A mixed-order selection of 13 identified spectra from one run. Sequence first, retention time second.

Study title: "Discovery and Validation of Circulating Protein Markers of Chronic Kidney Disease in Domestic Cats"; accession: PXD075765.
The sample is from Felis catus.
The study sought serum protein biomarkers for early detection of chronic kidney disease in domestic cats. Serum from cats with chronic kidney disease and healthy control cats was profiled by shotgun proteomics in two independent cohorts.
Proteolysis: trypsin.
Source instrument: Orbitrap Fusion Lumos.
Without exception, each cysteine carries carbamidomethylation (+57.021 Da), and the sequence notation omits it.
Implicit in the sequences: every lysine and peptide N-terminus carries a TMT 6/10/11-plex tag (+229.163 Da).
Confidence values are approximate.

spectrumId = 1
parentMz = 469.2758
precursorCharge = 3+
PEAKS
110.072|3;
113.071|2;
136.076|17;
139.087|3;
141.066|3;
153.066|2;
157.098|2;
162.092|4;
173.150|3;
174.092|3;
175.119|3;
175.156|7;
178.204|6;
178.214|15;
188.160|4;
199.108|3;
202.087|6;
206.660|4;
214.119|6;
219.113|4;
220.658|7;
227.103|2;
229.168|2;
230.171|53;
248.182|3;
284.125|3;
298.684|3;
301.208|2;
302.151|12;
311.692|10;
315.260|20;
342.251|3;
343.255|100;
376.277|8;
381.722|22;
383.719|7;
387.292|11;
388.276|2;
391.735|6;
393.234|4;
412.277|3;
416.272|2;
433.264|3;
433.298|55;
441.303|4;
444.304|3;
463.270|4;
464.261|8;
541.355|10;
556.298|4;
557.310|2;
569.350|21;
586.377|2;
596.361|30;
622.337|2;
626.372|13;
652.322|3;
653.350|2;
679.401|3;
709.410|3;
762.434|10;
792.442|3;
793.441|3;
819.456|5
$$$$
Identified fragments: [(230.171, "tag ion"), (315.260, "a1"), (343.255, "b1"), (376.277, "y1"), (416.272, "y2-NH3"), (433.298, "y2"), (463.270, "parent-H2O^3+"), (541.355, "a3"), (569.350, "b3"), (679.401, "b4-H2O"), (709.410, "y4"), (819.456, "y5-H2O")]
Rank 1: LPEQFEGK
Reliability: high, 95%
Alternatives: -
RT: 52.6 min

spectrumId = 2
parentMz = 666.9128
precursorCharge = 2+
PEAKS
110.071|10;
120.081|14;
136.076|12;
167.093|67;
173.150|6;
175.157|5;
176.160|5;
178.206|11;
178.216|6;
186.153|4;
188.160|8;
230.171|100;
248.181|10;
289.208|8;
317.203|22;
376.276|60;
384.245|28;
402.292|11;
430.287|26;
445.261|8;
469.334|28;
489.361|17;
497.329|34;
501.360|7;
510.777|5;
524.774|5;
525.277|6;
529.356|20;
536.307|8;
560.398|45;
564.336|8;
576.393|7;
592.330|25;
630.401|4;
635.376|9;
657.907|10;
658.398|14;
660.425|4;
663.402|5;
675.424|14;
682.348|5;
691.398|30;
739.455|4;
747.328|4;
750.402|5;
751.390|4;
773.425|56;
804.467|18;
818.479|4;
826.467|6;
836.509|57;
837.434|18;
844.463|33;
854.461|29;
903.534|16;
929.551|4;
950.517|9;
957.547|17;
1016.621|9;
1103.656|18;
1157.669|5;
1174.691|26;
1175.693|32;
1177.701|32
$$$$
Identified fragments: [(230.171, "tag ion"), (289.208, "a1"), (317.203, "b1"), (376.276, "y1"), (402.292, "a2"), (430.287, "b2"), (489.361, "y2"), (501.360, "a3"), (529.356, "b3"), (560.398, "y3"), (630.401, "a4"), (657.907, "parent-H2O^2+"), (658.398, "b4"), (675.424, "y4"), (773.425, "b5"), (804.467, "y5"), (844.463, "b6"), (903.534, "y6"), (929.551, "a7"), (957.547, "b7"), (1016.621, "y7")]
Rank 1: SLVEDALK
Reliability: very high, 99%
Alternatives: -
RT: 84.6 min

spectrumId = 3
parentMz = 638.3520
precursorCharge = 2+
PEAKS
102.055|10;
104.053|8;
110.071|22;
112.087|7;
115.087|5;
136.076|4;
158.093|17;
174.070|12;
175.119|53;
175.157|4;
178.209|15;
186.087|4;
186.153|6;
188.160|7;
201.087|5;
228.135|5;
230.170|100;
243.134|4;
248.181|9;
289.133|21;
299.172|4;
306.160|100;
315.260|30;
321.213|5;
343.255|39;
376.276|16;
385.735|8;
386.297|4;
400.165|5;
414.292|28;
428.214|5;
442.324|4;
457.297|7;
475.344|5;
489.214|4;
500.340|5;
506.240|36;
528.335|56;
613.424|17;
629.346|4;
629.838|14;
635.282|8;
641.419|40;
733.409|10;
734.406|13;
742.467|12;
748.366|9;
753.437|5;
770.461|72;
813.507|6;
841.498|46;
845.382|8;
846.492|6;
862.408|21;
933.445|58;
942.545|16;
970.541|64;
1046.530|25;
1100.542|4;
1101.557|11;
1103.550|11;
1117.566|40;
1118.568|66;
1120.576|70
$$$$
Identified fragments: [(102.055, "immonium E"), (104.053, "immonium M"), (112.087, "immonium R-NH3"), (158.093, "y1-NH3"), (175.119, "y1"), (186.087, "int. AN"), (201.087, "int. EA"), (228.135, "int. NL"), (230.170, "tag ion"), (243.134, "int. LE"), (289.133, "y2-NH3"), (299.172, "int. ANL"), (306.160, "y2"), (315.260, "a1"), (343.255, "b1"), (386.297, "a2"), (414.292, "b2"), (428.214, "int. ANLE"), (489.214, "y4-NH3"), (500.340, "a3"), (506.240, "y4"), (528.335, "b3"), (613.424, "a4"), (629.346, "parent-H2O^2+"), (629.838, "parent-NH3^2+"), (635.282, "y5"), (641.419, "b4"), (742.467, "a5"), (748.366, "y6"), (753.437, "b5-NH3"), (770.461, "b5"), (813.507, "a6"), (841.498, "b6"), (845.382, "y7-NH3"), (862.408, "y7"), (933.445, "y8"), (942.545, "a7"), (970.541, "b7")]
Rank 1: LANLEAEMR
Reliability: very high, 99%
Alternatives: -
RT: 82.1 min

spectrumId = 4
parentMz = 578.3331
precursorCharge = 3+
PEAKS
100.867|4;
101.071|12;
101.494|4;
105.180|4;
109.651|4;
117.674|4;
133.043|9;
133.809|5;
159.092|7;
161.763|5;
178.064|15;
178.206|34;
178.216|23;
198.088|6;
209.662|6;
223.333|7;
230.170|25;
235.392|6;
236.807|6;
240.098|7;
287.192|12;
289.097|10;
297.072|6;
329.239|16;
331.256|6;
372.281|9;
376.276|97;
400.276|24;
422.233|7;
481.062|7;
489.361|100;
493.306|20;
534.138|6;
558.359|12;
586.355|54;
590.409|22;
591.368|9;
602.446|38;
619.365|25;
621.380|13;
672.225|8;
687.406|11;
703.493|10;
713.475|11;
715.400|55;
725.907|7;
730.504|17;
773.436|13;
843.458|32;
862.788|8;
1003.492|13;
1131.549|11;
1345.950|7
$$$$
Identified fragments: [(101.071, "immonium Q"), (133.043, "immonium C(cam)"), (159.092, "immonium W"), (230.170, "tag ion"), (287.192, "b1"), (289.097, "int. QC"), (372.281, "a2"), (376.276, "y1"), (400.276, "b2"), (489.361, "y2"), (558.359, "a3"), (586.355, "b3"), (602.446, "y3"), (687.406, "a4"), (713.475, "y4-NH3"), (715.400, "b4"), (730.504, "y4"), (843.458, "b5"), (1003.492, "b6"), (1131.549, "b7")]
Rank 1: GLWEQCQLLK
Reliability: very high, 99%
Alternatives: -
RT: 108.7 min

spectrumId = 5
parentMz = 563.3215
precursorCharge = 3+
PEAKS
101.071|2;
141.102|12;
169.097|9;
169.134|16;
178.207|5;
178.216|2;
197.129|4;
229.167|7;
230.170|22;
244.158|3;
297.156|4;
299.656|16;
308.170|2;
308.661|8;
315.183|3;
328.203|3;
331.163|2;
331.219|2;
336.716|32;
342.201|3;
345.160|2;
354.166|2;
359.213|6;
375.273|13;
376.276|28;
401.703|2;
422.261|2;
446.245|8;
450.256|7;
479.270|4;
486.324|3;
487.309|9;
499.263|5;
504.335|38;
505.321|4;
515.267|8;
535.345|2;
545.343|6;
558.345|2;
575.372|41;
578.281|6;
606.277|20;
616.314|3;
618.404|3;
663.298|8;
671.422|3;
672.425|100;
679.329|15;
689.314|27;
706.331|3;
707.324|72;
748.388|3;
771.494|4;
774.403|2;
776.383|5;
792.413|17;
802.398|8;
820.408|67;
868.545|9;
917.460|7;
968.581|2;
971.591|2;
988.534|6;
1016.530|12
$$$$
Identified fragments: [(101.071, "immonium Q"), (141.102, "int. PA-CO"), (169.097, "int. PA"), (169.134, "int. PV-CO"), (197.129, "int. PV"), (230.170, "tag ion"), (244.158, "y2-NH3^2+"), (297.156, "int. PAQ"), (328.203, "y4-NH3^2+"), (331.219, "a1"), (336.716, "y4^2+"), (359.213, "b1"), (376.276, "y1"), (446.245, "b2"), (486.324, "y2-H2O"), (487.309, "y2-NH3"), (504.335, "y2"), (558.345, "y3-NH3"), (575.372, "y3"), (578.281, "a3"), (606.277, "b3"), (672.425, "y4"), (679.329, "a4"), (689.314, "b4-H2O"), (707.324, "b4"), (771.494, "y5"), (792.413, "a5"), (802.398, "b5-H2O"), (820.408, "b5"), (868.545, "y6"), (917.460, "b6"), (988.534, "a7"), (1016.530, "b7")]
Rank 1: ESCTLPVPAQK
Reliability: very high, 99%
Alternatives: -
RT: 61.7 min

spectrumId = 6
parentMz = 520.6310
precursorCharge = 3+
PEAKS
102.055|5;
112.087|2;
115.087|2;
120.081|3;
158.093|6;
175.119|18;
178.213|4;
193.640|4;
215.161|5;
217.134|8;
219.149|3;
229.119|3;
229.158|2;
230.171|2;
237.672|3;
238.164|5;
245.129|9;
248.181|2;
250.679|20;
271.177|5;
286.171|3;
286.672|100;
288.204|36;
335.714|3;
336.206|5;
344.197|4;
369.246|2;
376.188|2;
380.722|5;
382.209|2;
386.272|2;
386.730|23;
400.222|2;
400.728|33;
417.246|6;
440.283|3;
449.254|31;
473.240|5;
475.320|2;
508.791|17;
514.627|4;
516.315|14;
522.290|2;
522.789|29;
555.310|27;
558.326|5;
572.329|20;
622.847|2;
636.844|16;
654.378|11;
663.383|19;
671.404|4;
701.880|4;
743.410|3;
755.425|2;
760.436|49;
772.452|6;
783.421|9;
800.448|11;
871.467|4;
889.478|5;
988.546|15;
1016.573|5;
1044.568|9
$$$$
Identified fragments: [(102.055, "immonium E"), (112.087, "immonium R-NH3"), (120.081, "immonium F"), (158.093, "y1-NH3"), (175.119, "y1"), (193.640, "b1^2+"), (217.134, "int. PF-CO"), (229.119, "int. VE"), (229.158, "b2^2+"), (230.171, "tag ion"), (245.129, "int. PF"), (271.177, "y2-NH3"), (286.672, "b3^2+"), (288.204, "y2"), (336.206, "b4^2+"), (344.197, "int. PFV"), (376.188, "int. FVE"), (380.722, "y6^2+"), (386.272, "b1"), (400.222, "y3-NH3"), (400.728, "b5^2+"), (417.246, "y3"), (440.283, "b2-NH3"), (449.254, "b6^2+"), (473.240, "int. VEPF"), (514.627, "parent-H2O^3+"), (516.315, "y4"), (522.789, "b7^2+"), (555.310, "b3-NH3"), (636.844, "b9^2+"), (654.378, "b4-NH3"), (663.383, "y5"), (671.404, "b4"), (743.410, "y6-NH3"), (760.436, "y6"), (772.452, "a5"), (783.421, "b5-NH3"), (800.448, "b5"), (871.467, "y7-H2O"), (889.478, "y7"), (988.546, "y8"), (1016.573, "a7"), (1044.568, "b7")]
Rank 1: RADVEPFVELR
Reliability: very high, 99%
Alternatives: -
RT: 69.9 min

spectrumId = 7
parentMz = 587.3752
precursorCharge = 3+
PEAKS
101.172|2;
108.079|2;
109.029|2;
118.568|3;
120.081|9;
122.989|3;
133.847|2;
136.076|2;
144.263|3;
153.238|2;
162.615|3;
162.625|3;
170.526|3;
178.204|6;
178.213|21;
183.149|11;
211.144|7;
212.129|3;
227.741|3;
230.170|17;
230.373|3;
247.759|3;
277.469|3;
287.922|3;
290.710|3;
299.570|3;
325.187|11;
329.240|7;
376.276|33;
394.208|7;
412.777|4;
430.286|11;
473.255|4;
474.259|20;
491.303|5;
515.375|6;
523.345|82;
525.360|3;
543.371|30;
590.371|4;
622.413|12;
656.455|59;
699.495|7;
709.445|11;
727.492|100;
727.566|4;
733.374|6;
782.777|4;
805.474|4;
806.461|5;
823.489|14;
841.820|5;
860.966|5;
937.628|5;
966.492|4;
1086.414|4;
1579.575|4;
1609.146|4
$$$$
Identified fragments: [(120.081, "immonium F"), (183.149, "int. PL-CO"), (211.144, "int. PL"), (230.170, "tag ion"), (325.187, "int. PLN"), (329.240, "b1"), (376.276, "y1"), (430.286, "b2"), (515.375, "a3"), (523.345, "y2"), (525.360, "b3-H2O"), (543.371, "b3"), (622.413, "y3"), (656.455, "b4"), (699.495, "a5"), (709.445, "y4"), (727.492, "b5"), (805.474, "y5-H2O"), (806.461, "y5-NH3"), (823.489, "y5"), (937.628, "b7")]
Rank 1: VTLLAPLNSVFK
Reliability: very high, 99%
Alternatives: -
RT: 143.4 min

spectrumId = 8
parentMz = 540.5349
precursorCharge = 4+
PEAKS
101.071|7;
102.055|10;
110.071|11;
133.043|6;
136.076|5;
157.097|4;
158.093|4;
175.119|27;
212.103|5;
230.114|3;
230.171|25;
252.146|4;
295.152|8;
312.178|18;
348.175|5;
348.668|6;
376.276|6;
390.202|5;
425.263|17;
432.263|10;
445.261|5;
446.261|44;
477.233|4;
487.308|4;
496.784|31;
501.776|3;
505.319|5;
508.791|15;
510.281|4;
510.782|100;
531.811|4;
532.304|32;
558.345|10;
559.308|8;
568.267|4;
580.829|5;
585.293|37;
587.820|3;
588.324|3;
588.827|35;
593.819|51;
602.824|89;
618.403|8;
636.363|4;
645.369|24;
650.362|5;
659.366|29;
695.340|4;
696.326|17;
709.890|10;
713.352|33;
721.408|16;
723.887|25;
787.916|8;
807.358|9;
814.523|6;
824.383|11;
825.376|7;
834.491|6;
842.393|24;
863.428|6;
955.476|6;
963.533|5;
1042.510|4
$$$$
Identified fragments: [(101.071, "immonium Q"), (102.055, "immonium E"), (110.071, "immonium H"), (133.043, "immonium C(cam)"), (158.093, "y1-NH3"), (175.119, "y1"), (230.171, "tag ion"), (295.152, "y2-NH3"), (312.178, "y2"), (348.175, "y8^3+"), (348.668, "y5-NH3^2+"), (390.202, "b1"), (425.263, "y3"), (446.261, "b4^2+"), (477.233, "b2"), (487.308, "int. KE"), (501.776, "b5-H2O^2+"), (510.782, "b5^2+"), (559.308, "b6^2+"), (568.267, "y4-NH3"), (585.293, "y4"), (593.819, "b7-H2O^2+"), (602.824, "b7^2+"), (650.362, "b8-H2O^2+"), (659.366, "b8^2+"), (696.326, "y5-NH3"), (713.352, "y5"), (723.887, "b9^2+"), (787.916, "b10^2+"), (824.383, "y6-H2O"), (825.376, "y6-NH3"), (842.393, "y6"), (955.476, "y7"), (1042.510, "y8")]
Rank 1: CSGKEPSLEQCLHR
Reliability: very high, 99%
Alternatives: -
RT: 32.1 min

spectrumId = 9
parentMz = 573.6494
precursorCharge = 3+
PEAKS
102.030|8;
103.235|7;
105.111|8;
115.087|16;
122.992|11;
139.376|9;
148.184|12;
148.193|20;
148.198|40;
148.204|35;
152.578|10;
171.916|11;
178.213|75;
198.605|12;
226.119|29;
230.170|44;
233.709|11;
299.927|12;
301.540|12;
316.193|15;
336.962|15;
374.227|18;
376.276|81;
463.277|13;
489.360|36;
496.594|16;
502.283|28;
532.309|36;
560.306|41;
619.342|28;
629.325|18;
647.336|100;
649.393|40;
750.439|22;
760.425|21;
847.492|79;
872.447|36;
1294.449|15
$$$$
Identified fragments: [(226.119, "int. PQ"), (230.170, "tag ion"), (374.227, "b2"), (376.276, "y1"), (489.360, "y2"), (532.309, "a3"), (560.306, "b3"), (619.342, "a4"), (629.325, "b4-H2O"), (647.336, "b4"), (649.393, "y3"), (750.439, "y4"), (847.492, "y5"), (872.447, "b6")]
Rank 1: SGWSPQPTCIK
Reliability: very high, 99%
Alternatives: -
RT: 69.4 min

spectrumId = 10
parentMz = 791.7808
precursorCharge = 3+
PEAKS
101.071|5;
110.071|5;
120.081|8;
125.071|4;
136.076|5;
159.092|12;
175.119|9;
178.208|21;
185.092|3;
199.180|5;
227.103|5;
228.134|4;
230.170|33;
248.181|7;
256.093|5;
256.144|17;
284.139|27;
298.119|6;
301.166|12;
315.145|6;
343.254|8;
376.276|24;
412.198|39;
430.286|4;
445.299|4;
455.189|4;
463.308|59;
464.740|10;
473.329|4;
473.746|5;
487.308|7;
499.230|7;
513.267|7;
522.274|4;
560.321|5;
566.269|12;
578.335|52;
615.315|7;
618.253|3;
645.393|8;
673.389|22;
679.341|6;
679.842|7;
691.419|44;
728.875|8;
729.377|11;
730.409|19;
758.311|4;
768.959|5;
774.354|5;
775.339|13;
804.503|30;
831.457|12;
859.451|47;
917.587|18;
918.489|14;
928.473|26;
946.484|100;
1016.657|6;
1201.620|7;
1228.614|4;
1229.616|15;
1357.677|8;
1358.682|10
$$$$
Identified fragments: [(101.071, "immonium Q"), (159.092, "immonium W"), (185.092, "int. SP"), (228.134, "int. QV"), (230.170, "tag ion"), (256.144, "int. PW-CO"), (284.139, "int. PW"), (315.145, "int. WQ"), (343.254, "b1"), (376.276, "y1"), (412.198, "int. PWQ"), (430.286, "b2"), (445.299, "y2-H2O"), (463.308, "y2"), (487.308, "b3"), (499.230, "int. SPWQ"), (560.321, "y3-H2O"), (578.335, "y3"), (645.393, "a4"), (673.389, "b4"), (691.419, "y4"), (730.409, "b5"), (804.503, "y5"), (831.457, "a6"), (859.451, "b6"), (917.587, "y6"), (918.489, "a7"), (928.473, "b7-H2O"), (946.484, "b7"), (1016.657, "y7"), (1201.620, "a9"), (1229.616, "b9"), (1357.677, "b10"), (1358.682, "b10 iso1")]
Rank 1: LSGWGESPWQVILLDSK
Reliability: very high, 99%
Alternatives: -
RT: 151.8 min

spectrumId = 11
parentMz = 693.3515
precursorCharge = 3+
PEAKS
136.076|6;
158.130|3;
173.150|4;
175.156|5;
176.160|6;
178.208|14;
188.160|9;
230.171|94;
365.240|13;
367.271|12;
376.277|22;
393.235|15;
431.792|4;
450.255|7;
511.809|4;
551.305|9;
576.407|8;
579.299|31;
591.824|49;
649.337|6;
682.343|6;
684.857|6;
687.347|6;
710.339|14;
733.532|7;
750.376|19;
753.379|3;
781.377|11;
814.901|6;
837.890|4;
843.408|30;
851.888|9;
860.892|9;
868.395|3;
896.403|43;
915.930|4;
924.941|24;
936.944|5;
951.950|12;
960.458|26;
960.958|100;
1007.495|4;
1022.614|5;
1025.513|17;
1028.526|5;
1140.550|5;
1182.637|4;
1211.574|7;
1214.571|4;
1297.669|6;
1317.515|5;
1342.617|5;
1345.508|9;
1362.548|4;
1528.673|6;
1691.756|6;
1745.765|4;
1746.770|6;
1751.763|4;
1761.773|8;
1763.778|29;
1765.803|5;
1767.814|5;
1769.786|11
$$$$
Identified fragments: [(136.076, "immonium Y"), (230.171, "tag ion"), (365.240, "a1"), (367.271, "y2^2+"), (376.277, "y1"), (393.235, "b1"), (431.792, "y3^2+"), (450.255, "b2"), (511.809, "y4^2+"), (551.305, "a3"), (579.299, "b3"), (591.824, "y5^2+"), (649.337, "y6^2+"), (682.343, "a4"), (684.857, "y7^2+"), (687.347, "parent-H2O^3+"), (710.339, "b4"), (733.532, "y2"), (750.376, "y8^2+"), (753.379, "a5"), (781.377, "b5"), (814.901, "y9^2+"), (843.408, "y10^2+"), (851.888, "b10^2+"), (896.403, "b6"), (1022.614, "y4"), (1182.637, "y5"), (1297.669, "y6"), (1317.515, "a9"), (1345.508, "b9")]
Rank 1: YGEMADCCEKK
Reliability: very high, 99%
Alternatives: -
RT: 38.5 min

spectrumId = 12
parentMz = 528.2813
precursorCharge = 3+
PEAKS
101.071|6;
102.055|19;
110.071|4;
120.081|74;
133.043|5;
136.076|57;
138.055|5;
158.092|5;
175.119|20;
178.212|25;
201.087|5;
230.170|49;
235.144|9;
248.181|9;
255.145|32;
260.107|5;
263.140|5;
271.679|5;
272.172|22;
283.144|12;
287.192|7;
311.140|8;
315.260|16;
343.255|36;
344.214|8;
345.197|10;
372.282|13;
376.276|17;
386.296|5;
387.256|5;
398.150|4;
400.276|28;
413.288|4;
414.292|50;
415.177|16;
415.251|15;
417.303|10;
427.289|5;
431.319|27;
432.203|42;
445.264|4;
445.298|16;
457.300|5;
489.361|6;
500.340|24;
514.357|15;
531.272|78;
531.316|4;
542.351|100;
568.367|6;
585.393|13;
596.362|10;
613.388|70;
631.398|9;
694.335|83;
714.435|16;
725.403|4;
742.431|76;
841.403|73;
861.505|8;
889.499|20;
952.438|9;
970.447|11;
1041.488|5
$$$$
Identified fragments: [(101.071, "immonium Q"), (102.055, "immonium E"), (120.081, "immonium F"), (133.043, "immonium C(cam)"), (136.076, "immonium Y"), (158.092, "y1-NH3"), (175.119, "y1"), (201.087, "int. AE"), (230.170, "tag ion"), (235.144, "int. YV-CO"), (255.145, "y2-NH3"), (260.107, "int. VC"), (263.140, "int. YV"), (272.172, "y2"), (283.144, "int. FY-CO"), (311.140, "int. FY"), (315.260, "a1"), (343.255, "b1"), (386.296, "a2"), (414.292, "b2"), (415.177, "y3-NH3"), (432.203, "y3"), (514.357, "a3"), (531.272, "y4"), (542.351, "b3"), (585.393, "a4"), (596.362, "b4-NH3"), (613.388, "b4"), (694.335, "y5"), (714.435, "a5"), (725.403, "b5-NH3"), (742.431, "b5"), (841.403, "y6"), (861.505, "a6"), (889.499, "b6"), (952.438, "y7-H2O"), (970.447, "y7"), (1041.488, "y8")]
Rank 1: LAQAEFYVCPR
Reliability: very high, 99%
Alternatives: -
RT: 94.5 min

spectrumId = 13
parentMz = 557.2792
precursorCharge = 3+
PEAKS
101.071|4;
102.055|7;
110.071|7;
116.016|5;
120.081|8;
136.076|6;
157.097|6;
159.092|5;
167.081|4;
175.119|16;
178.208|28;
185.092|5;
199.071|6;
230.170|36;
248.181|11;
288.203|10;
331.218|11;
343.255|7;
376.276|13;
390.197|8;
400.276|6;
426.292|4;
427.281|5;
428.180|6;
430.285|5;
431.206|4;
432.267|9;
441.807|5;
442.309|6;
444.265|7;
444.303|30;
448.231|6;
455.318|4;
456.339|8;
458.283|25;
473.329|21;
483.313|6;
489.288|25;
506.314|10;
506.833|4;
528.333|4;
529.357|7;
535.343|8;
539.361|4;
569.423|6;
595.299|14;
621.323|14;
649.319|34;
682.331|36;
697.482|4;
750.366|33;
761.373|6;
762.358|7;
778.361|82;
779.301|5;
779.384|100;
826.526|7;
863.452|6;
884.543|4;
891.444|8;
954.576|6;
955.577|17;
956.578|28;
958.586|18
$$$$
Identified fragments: [(102.055, "immonium E"), (120.081, "immonium F"), (157.097, "int. PS-CO"), (159.092, "immonium W"), (167.081, "int. PS-H2O"), (175.119, "y1"), (185.092, "int. PS"), (230.170, "tag ion"), (331.218, "b1"), (390.197, "y6^2+"), (431.206, "y3-NH3"), (432.267, "b2"), (448.231, "y3"), (489.288, "b3"), (595.299, "y4"), (621.323, "a4"), (649.319, "b4"), (682.331, "y5"), (750.366, "a5"), (761.373, "y6-H2O"), (762.358, "y6-NH3"), (778.361, "b5"), (779.384, "y6"), (863.452, "a6"), (891.444, "b6")]
Rank 1: TTGCELPSFSWR
Reliability: very high, 99%
Alternatives: -
RT: 103.6 min